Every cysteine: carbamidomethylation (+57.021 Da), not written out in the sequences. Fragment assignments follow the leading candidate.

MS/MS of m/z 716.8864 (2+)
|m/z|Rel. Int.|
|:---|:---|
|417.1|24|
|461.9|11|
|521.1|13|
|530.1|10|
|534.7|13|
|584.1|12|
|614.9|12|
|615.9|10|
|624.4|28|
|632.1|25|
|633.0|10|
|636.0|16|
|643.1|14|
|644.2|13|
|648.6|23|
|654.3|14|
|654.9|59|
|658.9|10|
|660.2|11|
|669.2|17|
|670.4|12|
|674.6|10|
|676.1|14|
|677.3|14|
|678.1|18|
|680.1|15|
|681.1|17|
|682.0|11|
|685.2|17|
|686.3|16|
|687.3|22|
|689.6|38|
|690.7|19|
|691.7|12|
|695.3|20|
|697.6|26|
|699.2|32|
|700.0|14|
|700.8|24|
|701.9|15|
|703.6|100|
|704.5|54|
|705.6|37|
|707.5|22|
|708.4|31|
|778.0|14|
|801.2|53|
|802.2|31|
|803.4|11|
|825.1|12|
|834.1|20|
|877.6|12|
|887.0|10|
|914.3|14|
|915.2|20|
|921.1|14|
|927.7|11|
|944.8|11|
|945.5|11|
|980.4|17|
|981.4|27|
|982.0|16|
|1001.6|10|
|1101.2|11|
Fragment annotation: 417.1 [y3 +LER], 530.1 [y4 +L], 643.1 [y5 +L], 801.2 [y7 +GT], 914.3 [y8 +L], 624.4 [y10(2+) +M[Oxidation]W], 632.1 [b5], 633.0 [b5 13C], 802.2 [y7 13C]
What it could be:
1. ANM[Oxidation]WLGTLLLER	uncertain
2. ANM[Oxidation]WLGTLLIER	uncertain
The I/L forms fit the peaks equally well.
Observed mass: 1431.758 Da

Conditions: Protease for the digest: trypsin. Precursor fragmentation: CID. Expect fragment mass errors of up to 0.5 m/z.